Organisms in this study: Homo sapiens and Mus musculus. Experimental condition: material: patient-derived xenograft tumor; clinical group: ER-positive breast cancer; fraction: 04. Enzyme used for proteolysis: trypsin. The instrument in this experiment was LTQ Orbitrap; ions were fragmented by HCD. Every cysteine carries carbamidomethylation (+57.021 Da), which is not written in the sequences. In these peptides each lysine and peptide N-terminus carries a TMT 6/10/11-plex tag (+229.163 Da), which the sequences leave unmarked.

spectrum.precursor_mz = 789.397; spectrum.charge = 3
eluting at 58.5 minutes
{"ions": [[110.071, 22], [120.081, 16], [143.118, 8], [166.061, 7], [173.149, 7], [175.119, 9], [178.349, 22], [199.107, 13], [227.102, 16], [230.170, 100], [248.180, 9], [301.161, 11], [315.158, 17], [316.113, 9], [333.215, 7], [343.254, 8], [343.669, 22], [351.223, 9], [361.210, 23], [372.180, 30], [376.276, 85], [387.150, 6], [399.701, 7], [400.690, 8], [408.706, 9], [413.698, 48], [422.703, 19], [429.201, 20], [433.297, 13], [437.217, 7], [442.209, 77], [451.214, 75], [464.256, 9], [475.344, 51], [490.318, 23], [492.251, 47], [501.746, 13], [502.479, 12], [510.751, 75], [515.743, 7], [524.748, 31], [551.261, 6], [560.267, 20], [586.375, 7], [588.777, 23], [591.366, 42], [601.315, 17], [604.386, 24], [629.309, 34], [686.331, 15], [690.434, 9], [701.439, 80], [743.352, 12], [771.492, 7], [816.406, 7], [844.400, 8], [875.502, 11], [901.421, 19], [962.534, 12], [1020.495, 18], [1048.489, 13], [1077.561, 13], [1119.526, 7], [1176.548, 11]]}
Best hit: MMHGGTGFAGIDSSSPEVK
Probability: 99%
Molecular formula: C96[13C]8H166N24[15N]2O32S2
Calculated mass: 2365.1812 Da
Matched intensity: 76%
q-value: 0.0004
Source protein: Poly(rC)-binding protein 1 (PCBP1, Q15365)
Protein positions: 250-268
Organism: Homo sapiens
Neutral mass: 2365.169 Da
Peptide ends: one end was not made by the enzyme
Peak labels:
* 110.071 = immonium H
* 120.081 = immonium F
* 199.107 = int PE-CO
* 227.102 = int PE
* 230.170 = intact tag
* 315.158 = b3++
* 333.215 = a1+
* 343.669 = b4++
* 351.223 = y4++
* 361.210 = b1+
* 372.180 = b5++
* 376.276 = y1+
* 413.698 = b6-H2O++
* 422.703 = b6++
* 442.209 = b7-H2O++
* 451.214 = b7++
* 464.256 = a2+
* 475.344 = y2+
* 492.251 = b2+
* 515.743 = b8-H2O++
* 524.748 = b8++
* 551.261 = b9-H2O++
* 560.267 = b9++
* 586.375 = y3-H2O+
* 588.777 = b10++
* 601.315 = a3+
* 604.386 = y3+
* 629.309 = b3+
* 686.331 = b4+
* 701.439 = y4+
* 743.352 = b5+
* 816.406 = a6+
* 844.400 = b6+
* 875.502 = y6+
* 901.421 = b7+
* 962.534 = y7+
* 1020.495 = a8+
* 1048.489 = b8+
* 1077.561 = y8+
* 1119.526 = b9+
* 1176.548 = b10+